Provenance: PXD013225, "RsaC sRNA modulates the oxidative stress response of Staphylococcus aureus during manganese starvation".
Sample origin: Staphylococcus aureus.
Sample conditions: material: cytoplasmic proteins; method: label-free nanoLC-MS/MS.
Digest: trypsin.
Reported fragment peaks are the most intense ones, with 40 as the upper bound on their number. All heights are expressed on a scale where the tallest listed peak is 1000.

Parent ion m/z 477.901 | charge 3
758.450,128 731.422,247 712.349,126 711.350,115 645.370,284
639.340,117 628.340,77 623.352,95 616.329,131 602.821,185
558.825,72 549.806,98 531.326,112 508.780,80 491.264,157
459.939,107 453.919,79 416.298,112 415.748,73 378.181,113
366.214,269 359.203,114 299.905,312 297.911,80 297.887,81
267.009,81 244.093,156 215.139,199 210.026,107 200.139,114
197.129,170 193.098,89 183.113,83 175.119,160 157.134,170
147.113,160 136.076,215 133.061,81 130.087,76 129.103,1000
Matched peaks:
ion	m/z
y1 +R	175.119
y3 +PS	359.203
y6 +PFK	731.422
y6++	366.214
y7++ +V	415.748
y9++ +GE	508.780
Possible peptides: {"DGNEGEVPFKPSR": "90%"}
Modified residues: none; Chemical formula: C61H94N18O22; Matched intensity: 15%; Bonds covered: 5 of 12; From protein: Aconitate hydratase A (acnA, P63433); Taxon: Staphylococcus aureus; Precursor neutral mass: 1430.681 Da